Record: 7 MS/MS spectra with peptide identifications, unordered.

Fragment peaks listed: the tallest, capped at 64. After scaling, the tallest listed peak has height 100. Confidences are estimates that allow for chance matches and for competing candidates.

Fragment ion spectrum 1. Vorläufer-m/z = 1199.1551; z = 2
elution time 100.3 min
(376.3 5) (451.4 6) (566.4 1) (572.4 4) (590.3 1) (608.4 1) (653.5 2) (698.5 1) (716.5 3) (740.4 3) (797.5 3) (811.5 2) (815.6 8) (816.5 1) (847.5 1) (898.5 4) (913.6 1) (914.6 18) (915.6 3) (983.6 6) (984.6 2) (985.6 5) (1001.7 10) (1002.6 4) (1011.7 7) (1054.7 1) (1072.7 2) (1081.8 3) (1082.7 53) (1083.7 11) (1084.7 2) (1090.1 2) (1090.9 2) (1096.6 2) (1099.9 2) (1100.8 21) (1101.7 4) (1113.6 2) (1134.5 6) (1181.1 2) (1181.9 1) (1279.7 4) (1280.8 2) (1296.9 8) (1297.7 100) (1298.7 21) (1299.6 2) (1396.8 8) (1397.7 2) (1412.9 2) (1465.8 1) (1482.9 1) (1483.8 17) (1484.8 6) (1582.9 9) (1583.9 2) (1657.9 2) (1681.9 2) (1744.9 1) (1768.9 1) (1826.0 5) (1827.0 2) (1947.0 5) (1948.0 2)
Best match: (tmtpro)-APVGSVVSVPSQSSASSDK(tmtpro) (0.99)
Monoisotopic mass: 2396.3044 Da | Protein's organism: Homo sapiens
Fragment matches:
(376.3 5)(b1) (451.4 6)(y1) (566.4 1)(y2) (572.4 4)(b3) (590.3 1)(n/a) (608.4 1)(n/a) (653.5 2)(y3) (698.5 1)(b5-H2O) (716.5 3)(b5) (740.4 3)(y4) (797.5 3)(b6-H2O) (811.5 2)(y5) (815.6 8)(b6) (816.5 1)(b6 isotope) (847.5 1)(n/a) (898.5 4)(y6) (913.6 1)(n/a) (914.6 18)(b7) (915.6 3)(b7 isotope) (983.6 6)(b8-H2O) (984.6 2)(b8-H2O isotope) (985.6 5)(y7) (1001.7 10)(b8) (1002.6 4)(b8 isotope) (1011.7 7)(y18++) (1054.7 1)(n/a) (1072.7 2)(a9) (1081.8 3)(n/a) (1082.7 53)(b9-H2O) (1083.7 11)(b9-H2O isotope) (1084.7 2)(n/a) (1090.1 2)(n/a) (1090.9 2)(n/a) (1096.6 2)(n/a) (1099.9 2)(n/a) (1100.8 21)(b9) (1101.7 4)(b9 isotope) (1113.6 2)(y8) (1134.5 6)(n/a) (1181.1 2)(n/a) (1181.9 1)(n/a) (1279.7 4)(y10-H2O) (1280.8 2)(y10-H2O isotope) (1296.9 8)(n/a) (1297.7 100)(y10) (1298.7 21)(y10 isotope) (1299.6 2)(n/a) (1396.8 8)(y11) (1397.7 2)(y11 isotope) (1412.9 2)(b12) (1465.8 1)(y12-H2O) (1482.9 1)(b13-NH3) (1483.8 17)(y12) (1484.8 6)(y12 isotope) (1582.9 9)(y13) (1583.9 2)(y13 isotope) (1657.9 2)(n/a) (1681.9 2)(y14) (1744.9 1)(n/a) (1768.9 1)(n/a) (1826.0 5)(y16) (1827.0 2)(y16 isotope) (1947.0 5)(b18) (1948.0 2)(b18 isotope)

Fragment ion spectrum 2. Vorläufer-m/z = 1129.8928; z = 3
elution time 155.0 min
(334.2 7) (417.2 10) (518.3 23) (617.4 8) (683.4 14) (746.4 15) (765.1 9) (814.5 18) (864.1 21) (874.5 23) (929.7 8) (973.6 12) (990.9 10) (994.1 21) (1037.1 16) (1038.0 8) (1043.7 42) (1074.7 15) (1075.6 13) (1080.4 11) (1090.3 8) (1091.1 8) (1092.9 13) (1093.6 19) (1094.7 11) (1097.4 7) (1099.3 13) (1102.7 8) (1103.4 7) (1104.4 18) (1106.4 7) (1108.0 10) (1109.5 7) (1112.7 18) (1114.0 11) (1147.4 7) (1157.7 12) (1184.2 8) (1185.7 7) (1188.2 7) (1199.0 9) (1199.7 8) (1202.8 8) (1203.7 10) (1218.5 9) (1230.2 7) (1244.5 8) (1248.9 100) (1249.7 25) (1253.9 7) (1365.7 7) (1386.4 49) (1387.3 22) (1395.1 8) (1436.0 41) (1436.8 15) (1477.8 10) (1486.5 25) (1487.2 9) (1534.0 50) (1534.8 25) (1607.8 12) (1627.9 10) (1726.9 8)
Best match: (tmtpro)-EM(ox)QDQGENLYVVMEVVETVQEVTLER (0.90)
Monoisotopic mass: 3386.6546 Da | Protein's organism: Homo sapiens
Fragment matches:
(334.2 7)(n/a) (417.2 10)(y3) (518.3 23)(y4) (617.4 8)(y5) (683.4 14)(b9++) (746.4 15)(y6) (765.1 9)(b10++) (814.5 18)(b11++) (864.1 21)(b12++) (874.5 23)(y7) (929.7 8)(b13++) (973.6 12)(y8) (990.9 10)(n/a) (994.1 21)(b14++) (1037.1 16)(n/a) (1038.0 8)(n/a) (1043.7 42)(b15++) (1074.7 15)(y9) (1075.6 13)(y9 isotope) (1080.4 11)(n/a) (1090.3 8)(n/a) (1091.1 8)(n/a) (1092.9 13)(b16++) (1093.6 19)(n/a) (1094.7 11)(n/a) (1097.4 7)(n/a) (1099.3 13)(n/a) (1102.7 8)(n/a) (1103.4 7)(n/a) (1104.4 18)(n/a) (1106.4 7)(n/a) (1108.0 10)(n/a) (1109.5 7)(n/a) (1112.7 18)(n/a) (1114.0 11)(n/a) (1147.4 7)(n/a) (1157.7 12)(b17++) (1184.2 8)(n/a) (1185.7 7)(y10-H2O) (1188.2 7)(n/a) (1199.0 9)(n/a) (1199.7 8)(n/a) (1202.8 8)(n/a) (1203.7 10)(y10) (1218.5 9)(y21++) (1230.2 7)(n/a) (1244.5 8)(n/a) (1248.9 100)(b19-H2O++) (1249.7 25)(n/a) (1253.9 7)(n/a) (1365.7 7)(b9) (1386.4 49)(b21++) (1387.3 22)(n/a) (1395.1 8)(n/a) (1436.0 41)(b22++) (1436.8 15)(n/a) (1477.8 10)(y25++) (1486.5 25)(b23++) (1487.2 9)(n/a) (1534.0 50)(b24-H2O++) (1534.8 25)(n/a) (1607.8 12)(n/a) (1627.9 10)(b11) (1726.9 8)(b12)

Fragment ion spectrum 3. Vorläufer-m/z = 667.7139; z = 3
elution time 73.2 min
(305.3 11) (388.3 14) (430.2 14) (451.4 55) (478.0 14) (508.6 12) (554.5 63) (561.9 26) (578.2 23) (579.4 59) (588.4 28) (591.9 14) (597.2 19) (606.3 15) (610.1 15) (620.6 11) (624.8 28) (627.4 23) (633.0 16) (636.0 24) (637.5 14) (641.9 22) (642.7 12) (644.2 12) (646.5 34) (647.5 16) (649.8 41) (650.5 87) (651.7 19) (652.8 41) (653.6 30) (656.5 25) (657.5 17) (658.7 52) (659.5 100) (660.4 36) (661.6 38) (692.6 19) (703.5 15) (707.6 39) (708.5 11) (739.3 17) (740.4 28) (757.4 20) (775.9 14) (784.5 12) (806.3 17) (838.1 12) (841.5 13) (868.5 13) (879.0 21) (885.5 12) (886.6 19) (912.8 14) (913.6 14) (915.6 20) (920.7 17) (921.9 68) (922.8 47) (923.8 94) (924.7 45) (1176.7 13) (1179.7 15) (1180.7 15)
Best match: (tmtpro)-K(tmtpro)EVAM(ox)DDHK(tmtpro) (0.90)
Monoisotopic mass: 2000.1182 Da | Protein's organism: Homo sapiens
Fragment matches:
(305.3 11)(n/a) (388.3 14)(n/a) (430.2 14)(n/a) (451.4 55)(y1) (478.0 14)(n/a) (508.6 12)(n/a) (554.5 63)(n/a) (561.9 26)(n/a) (578.2 23)(n/a) (579.4 59)(n/a) (588.4 28)(y2) (591.9 14)(n/a) (597.2 19)(n/a) (606.3 15)(n/a) (610.1 15)(n/a) (620.6 11)(n/a) (624.8 28)(n/a) (627.4 23)(n/a) (633.0 16)(y8++) (636.0 24)(n/a) (637.5 14)(n/a) (641.9 22)(n/a) (642.7 12)(n/a) (644.2 12)(n/a) (646.5 34)(n/a) (647.5 16)(n/a) (649.8 41)(b6++) (650.5 87)(n/a) (651.7 19)(n/a) (652.8 41)(n/a) (653.6 30)(n/a) (656.5 25)(n/a) (657.5 17)(n/a) (658.7 52)(n/a) (659.5 100)(n/a) (660.4 36)(n/a) (661.6 38)(precursor-H2O+++) (692.6 19)(n/a) (703.5 15)(y3) (707.6 39)(b7++) (708.5 11)(n/a) (739.3 17)(n/a) (740.4 28)(n/a) (757.4 20)(n/a) (775.9 14)(b8++) (784.5 12)(n/a) (806.3 17)(n/a) (838.1 12)(n/a) (841.5 13)(n/a) (868.5 13)(n/a) (879.0 21)(n/a) (885.5 12)(n/a) (886.6 19)(n/a) (912.8 14)(n/a) (913.6 14)(n/a) (915.6 20)(n/a) (920.7 17)(n/a) (921.9 68)(n/a) (922.8 47)(n/a) (923.8 94)(n/a) (924.7 45)(n/a) (1176.7 13)(n/a) (1179.7 15)(n/a) (1180.7 15)(n/a)

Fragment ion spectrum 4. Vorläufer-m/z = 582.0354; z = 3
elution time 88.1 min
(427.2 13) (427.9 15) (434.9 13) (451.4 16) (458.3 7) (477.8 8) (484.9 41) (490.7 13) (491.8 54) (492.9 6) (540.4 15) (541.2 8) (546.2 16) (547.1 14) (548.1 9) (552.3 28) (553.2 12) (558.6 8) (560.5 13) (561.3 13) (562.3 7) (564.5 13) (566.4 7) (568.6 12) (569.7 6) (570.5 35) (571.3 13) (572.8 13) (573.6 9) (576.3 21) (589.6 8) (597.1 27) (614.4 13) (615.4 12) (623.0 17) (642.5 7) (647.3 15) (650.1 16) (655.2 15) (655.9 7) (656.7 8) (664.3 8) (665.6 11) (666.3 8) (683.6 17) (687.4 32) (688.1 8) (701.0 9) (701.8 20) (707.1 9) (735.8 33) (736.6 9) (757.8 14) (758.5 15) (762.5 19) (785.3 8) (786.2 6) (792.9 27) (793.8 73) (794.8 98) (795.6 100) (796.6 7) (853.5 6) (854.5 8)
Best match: (tmtpro)-MK(tmtpro)NPITK(tmtpro) (0.99)
Monoisotopic mass: 1743.0898 Da | Protein's organism: Homo sapiens
Fragment matches:
(427.2 13)(n/a) (427.9 15)(n/a) (434.9 13)(b2++) (451.4 16)(y1) (458.3 7)(n/a) (477.8 8)(n/a) (484.9 41)(n/a) (490.7 13)(n/a) (491.8 54)(b3++) (492.9 6)(n/a) (540.4 15)(b4++) (541.2 8)(n/a) (546.2 16)(n/a) (547.1 14)(n/a) (548.1 9)(n/a) (552.3 28)(y2) (553.2 12)(y2 isotope) (558.6 8)(n/a) (560.5 13)(n/a) (561.3 13)(n/a) (562.3 7)(n/a) (564.5 13)(n/a) (566.4 7)(n/a) (568.6 12)(n/a) (569.7 6)(n/a) (570.5 35)(n/a) (571.3 13)(n/a) (572.8 13)(n/a) (573.6 9)(n/a) (576.3 21)(precursor-H2O+++) (589.6 8)(n/a) (597.1 27)(b5++) (614.4 13)(n/a) (615.4 12)(n/a) (623.0 17)(n/a) (642.5 7)(n/a) (647.3 15)(n/a) (650.1 16)(n/a) (655.2 15)(y6++) (655.9 7)(n/a) (656.7 8)(n/a) (664.3 8)(n/a) (665.6 11)(n/a) (666.3 8)(n/a) (683.6 17)(n/a) (687.4 32)(n/a) (688.1 8)(n/a) (701.0 9)(n/a) (701.8 20)(n/a) (707.1 9)(n/a) (735.8 33)(n/a) (736.6 9)(n/a) (757.8 14)(n/a) (758.5 15)(n/a) (762.5 19)(y4) (785.3 8)(n/a) (786.2 6)(n/a) (792.9 27)(n/a) (793.8 73)(n/a) (794.8 98)(n/a) (795.6 100)(n/a) (796.6 7)(n/a) (853.5 6)(n/a) (854.5 8)(n/a)

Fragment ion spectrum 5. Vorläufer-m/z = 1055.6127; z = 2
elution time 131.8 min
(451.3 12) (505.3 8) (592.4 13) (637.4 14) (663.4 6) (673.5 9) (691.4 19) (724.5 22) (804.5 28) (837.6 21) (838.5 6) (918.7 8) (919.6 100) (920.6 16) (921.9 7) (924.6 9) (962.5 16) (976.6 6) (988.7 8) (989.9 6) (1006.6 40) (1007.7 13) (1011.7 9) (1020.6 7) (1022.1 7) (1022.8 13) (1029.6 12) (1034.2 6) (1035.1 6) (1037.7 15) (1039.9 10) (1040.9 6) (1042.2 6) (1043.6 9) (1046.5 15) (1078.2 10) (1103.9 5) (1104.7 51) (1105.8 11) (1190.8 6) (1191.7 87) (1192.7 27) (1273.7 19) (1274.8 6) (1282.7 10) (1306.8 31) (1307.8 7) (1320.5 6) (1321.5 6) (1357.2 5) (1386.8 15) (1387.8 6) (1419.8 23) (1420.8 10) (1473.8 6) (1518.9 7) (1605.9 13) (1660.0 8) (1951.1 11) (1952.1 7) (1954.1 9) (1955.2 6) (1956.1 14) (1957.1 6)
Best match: (tmtpro)-SISVIDSPGILSGEK(tmtpro) (0.99)
Monoisotopic mass: 2109.2178 Da | Protein's organism: Homo sapiens
Fragment matches:
(451.3 12)(y1) (505.3 8)(b2) (592.4 13)(b3) (637.4 14)(y3) (663.4 6)(a4) (673.5 9)(b4-H2O) (691.4 19)(b4) (724.5 22)(y4) (804.5 28)(b5) (837.6 21)(y5) (838.5 6)(y5 isotope) (918.7 8)(n/a) (919.6 100)(b6) (920.6 16)(b6 isotope) (921.9 7)(n/a) (924.6 9)(n/a) (962.5 16)(n/a) (976.6 6)(n/a) (988.7 8)(b7-H2O) (989.9 6)(n/a) (1006.6 40)(b7) (1007.7 13)(n/a) (1011.7 9)(n/a) (1020.6 7)(n/a) (1022.1 7)(n/a) (1022.8 13)(n/a) (1029.6 12)(n/a) (1034.2 6)(n/a) (1035.1 6)(n/a) (1037.7 15)(n/a) (1039.9 10)(n/a) (1040.9 6)(n/a) (1042.2 6)(n/a) (1043.6 9)(n/a) (1046.5 15)(precursor-H2O++) (1078.2 10)(n/a) (1103.9 5)(n/a) (1104.7 51)(y8) (1105.8 11)(y8 isotope) (1190.8 6)(n/a) (1191.7 87)(y9) (1192.7 27)(y9 isotope) (1273.7 19)(b10) (1274.8 6)(b10 isotope) (1282.7 10)(n/a) (1306.8 31)(y10) (1307.8 7)(y10 isotope) (1320.5 6)(n/a) (1321.5 6)(n/a) (1357.2 5)(n/a) (1386.8 15)(b11) (1387.8 6)(b11 isotope) (1419.8 23)(y11) (1420.8 10)(y11 isotope) (1473.8 6)(b12) (1518.9 7)(y12) (1605.9 13)(y13) (1660.0 8)(b14) (1951.1 11)(n/a) (1952.1 7)(n/a) (1954.1 9)(n/a) (1955.2 6)(n/a) (1956.1 14)(n/a) (1957.1 6)(n/a)

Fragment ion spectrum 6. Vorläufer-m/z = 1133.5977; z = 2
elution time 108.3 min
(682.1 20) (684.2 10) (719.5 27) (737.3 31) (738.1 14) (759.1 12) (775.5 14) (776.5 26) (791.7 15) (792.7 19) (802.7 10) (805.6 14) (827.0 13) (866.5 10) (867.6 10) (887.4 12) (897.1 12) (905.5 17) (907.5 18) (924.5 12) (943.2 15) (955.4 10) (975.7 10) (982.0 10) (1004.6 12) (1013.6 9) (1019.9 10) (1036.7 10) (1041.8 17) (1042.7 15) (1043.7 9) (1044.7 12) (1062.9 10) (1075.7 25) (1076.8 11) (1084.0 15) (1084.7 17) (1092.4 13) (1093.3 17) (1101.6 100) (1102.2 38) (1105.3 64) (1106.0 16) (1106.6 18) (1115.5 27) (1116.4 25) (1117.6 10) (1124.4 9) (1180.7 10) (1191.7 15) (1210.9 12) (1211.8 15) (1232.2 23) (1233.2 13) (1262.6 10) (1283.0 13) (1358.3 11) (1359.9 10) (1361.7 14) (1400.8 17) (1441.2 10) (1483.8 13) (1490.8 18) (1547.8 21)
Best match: (tmtpro)-LDADM(ox)PEVAVEGPNGK(tmtpro) (0.99)
Monoisotopic mass: 2265.1808 Da | Protein's organism: Homo sapiens
Fragment matches:
(682.1 20)(n/a) (684.2 10)(n/a) (719.5 27)(b4 or y4) (737.3 31)(n/a) (738.1 14)(n/a) (759.1 12)(n/a) (775.5 14)(n/a) (776.5 26)(y5) (791.7 15)(n/a) (792.7 19)(n/a) (802.7 10)(n/a) (805.6 14)(n/a) (827.0 13)(n/a) (866.5 10)(b5) (867.6 10)(y14++) (887.4 12)(n/a) (897.1 12)(n/a) (905.5 17)(y6) (907.5 18)(n/a) (924.5 12)(n/a) (943.2 15)(n/a) (955.4 10)(n/a) (975.7 10)(n/a) (982.0 10)(n/a) (1004.6 12)(y7) (1013.6 9)(n/a) (1019.9 10)(n/a) (1036.7 10)(n/a) (1041.8 17)(n/a) (1042.7 15)(n/a) (1043.7 9)(n/a) (1044.7 12)(n/a) (1062.9 10)(n/a) (1075.7 25)(y8) (1076.8 11)(y8 isotope) (1084.0 15)(n/a) (1084.7 17)(n/a) (1092.4 13)(n/a) (1093.3 17)(n/a) (1101.6 100)(n/a) (1102.2 38)(n/a) (1105.3 64)(n/a) (1106.0 16)(n/a) (1106.6 18)(n/a) (1115.5 27)(n/a) (1116.4 25)(n/a) (1117.6 10)(n/a) (1124.4 9)(n/a) (1180.7 10)(n/a) (1191.7 15)(b8) (1210.9 12)(n/a) (1211.8 15)(n/a) (1232.2 23)(n/a) (1233.2 13)(n/a) (1262.6 10)(b9) (1283.0 13)(n/a) (1358.3 11)(n/a) (1359.9 10)(n/a) (1361.7 14)(b10) (1400.8 17)(y11) (1441.2 10)(n/a) (1483.8 13)(n/a) (1490.8 18)(b11) (1547.8 21)(y12 or b12)

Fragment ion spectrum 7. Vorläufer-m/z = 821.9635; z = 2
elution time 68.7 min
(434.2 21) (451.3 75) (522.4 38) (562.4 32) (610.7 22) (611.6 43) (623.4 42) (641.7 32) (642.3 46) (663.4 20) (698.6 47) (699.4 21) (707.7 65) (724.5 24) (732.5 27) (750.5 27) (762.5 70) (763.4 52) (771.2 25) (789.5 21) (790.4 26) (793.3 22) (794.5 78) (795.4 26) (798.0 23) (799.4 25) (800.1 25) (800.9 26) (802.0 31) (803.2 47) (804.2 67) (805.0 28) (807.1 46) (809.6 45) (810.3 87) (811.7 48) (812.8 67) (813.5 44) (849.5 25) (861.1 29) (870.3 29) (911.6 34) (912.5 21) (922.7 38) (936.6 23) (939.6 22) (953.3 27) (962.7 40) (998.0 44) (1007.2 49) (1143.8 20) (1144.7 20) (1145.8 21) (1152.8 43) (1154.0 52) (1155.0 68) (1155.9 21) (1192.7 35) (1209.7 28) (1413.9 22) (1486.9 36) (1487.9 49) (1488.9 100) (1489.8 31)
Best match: (tmtpro)-EQTSVSGAQK(tmtpro) (0.98)
Monoisotopic mass: 1641.9183 Da | Protein's organism: Homo sapiens
Fragment matches:
(434.2 21)(b1) (451.3 75)(y1) (522.4 38)(n/a) (562.4 32)(b2) (610.7 22)(n/a) (611.6 43)(n/a) (623.4 42)(n/a) (641.7 32)(n/a) (642.3 46)(n/a) (663.4 20)(b3) (698.6 47)(n/a) (699.4 21)(n/a) (707.7 65)(y4) (724.5 24)(n/a) (732.5 27)(b4-H2O) (750.5 27)(b4) (762.5 70)(n/a) (763.4 52)(n/a) (771.2 25)(n/a) (789.5 21)(n/a) (790.4 26)(n/a) (793.3 22)(n/a) (794.5 78)(y5) (795.4 26)(y5 isotope) (798.0 23)(n/a) (799.4 25)(n/a) (800.1 25)(n/a) (800.9 26)(n/a) (802.0 31)(n/a) (803.2 47)(n/a) (804.2 67)(n/a) (805.0 28)(n/a) (807.1 46)(n/a) (809.6 45)(n/a) (810.3 87)(n/a) (811.7 48)(n/a) (812.8 67)(precursor-H2O++) (813.5 44)(n/a) (849.5 25)(b5) (861.1 29)(n/a) (870.3 29)(n/a) (911.6 34)(n/a) (912.5 21)(n/a) (922.7 38)(n/a) (936.6 23)(b6) (939.6 22)(n/a) (953.3 27)(n/a) (962.7 40)(n/a) (998.0 44)(n/a) (1007.2 49)(n/a) (1143.8 20)(n/a) (1144.7 20)(n/a) (1145.8 21)(n/a) (1152.8 43)(n/a) (1154.0 52)(n/a) (1155.0 68)(n/a) (1155.9 21)(n/a) (1192.7 35)(b9) (1209.7 28)(y9) (1413.9 22)(n/a) (1486.9 36)(n/a) (1487.9 49)(n/a) (1488.9 100)(n/a) (1489.8 31)(n/a)

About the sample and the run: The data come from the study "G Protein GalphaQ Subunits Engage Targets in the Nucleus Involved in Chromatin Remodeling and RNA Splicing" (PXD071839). Sampled organism(s): Homo sapiens. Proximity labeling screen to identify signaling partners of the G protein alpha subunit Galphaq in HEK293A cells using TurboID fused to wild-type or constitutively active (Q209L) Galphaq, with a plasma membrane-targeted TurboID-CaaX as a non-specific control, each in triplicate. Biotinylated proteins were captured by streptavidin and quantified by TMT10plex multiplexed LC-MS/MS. Sample conditions: strain: HEK293A; material: cells; extract: streptavidin pulldown of biotinylated proteins; multiplexed conditions: Galphaq(Q209L)-TurboID, Galphaq(wild type)-TurboID, TurboID-CaaX control. Peptides were generated by digestion with trypsin. Setup: Orbitrap Fusion, CID. MS2 resolution: low (0.5 m/z tolerance).